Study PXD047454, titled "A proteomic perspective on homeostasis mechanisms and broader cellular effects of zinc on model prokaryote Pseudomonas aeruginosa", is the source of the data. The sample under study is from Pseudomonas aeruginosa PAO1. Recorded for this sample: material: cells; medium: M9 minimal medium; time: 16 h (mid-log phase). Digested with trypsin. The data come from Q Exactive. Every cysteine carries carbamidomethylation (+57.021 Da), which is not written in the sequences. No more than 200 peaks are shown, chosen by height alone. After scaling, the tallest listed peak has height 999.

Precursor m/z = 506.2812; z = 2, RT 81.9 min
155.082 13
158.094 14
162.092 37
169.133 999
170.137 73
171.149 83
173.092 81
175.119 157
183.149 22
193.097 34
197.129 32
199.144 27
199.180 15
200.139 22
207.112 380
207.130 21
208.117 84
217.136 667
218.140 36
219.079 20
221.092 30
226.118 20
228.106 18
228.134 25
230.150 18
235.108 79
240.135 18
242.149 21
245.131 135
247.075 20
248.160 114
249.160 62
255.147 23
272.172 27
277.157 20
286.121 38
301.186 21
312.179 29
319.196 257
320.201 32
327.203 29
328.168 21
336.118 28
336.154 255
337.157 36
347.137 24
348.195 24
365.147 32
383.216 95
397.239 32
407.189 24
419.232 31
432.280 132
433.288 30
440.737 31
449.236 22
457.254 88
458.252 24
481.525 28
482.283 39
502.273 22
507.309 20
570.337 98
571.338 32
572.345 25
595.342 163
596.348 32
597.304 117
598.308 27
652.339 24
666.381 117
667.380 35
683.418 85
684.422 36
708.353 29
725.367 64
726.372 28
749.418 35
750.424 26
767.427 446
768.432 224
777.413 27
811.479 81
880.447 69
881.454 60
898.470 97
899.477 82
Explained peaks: 217.136 a2 | 218.140 a2 isotope | 230.150 y2-H2O | 245.131 b2 | 248.160 y2 | 301.186 y3-H2O | 319.196 y3 | 320.201 y3 isotope | 328.168 b3-H2O | 336.154 int TAY | 337.157 int TAY isotope | 432.280 y4 | 433.288 y4 isotope | 449.236 int TAYI | 595.342 y5 | 596.348 y5 isotope | 666.381 y6 | 667.380 y6 isotope | 749.418 y7-H2O | 750.424 y7-H2O isotope | 767.427 y7 | 768.432 y7 isotope | 898.470 y8 | 899.477 y8 isotope
Plausible peptides:
1. LMTAYIATK | very strong
Molecular formula: C46H78N10O13S
Calculated mass: 1010.5471 Da
Precursor mass error: +0.8 ppm
Explained intensity: 44%
Order not shown by the fragments: T8-K9
Another precursor seems to contribute: SFYGDGYQDVAHR (3+), giving 175.119 y1 | 235.108 b2 | 312.179 y2 | 383.216 y3 | 482.283 y4 | 597.304 y5 | 725.367 y6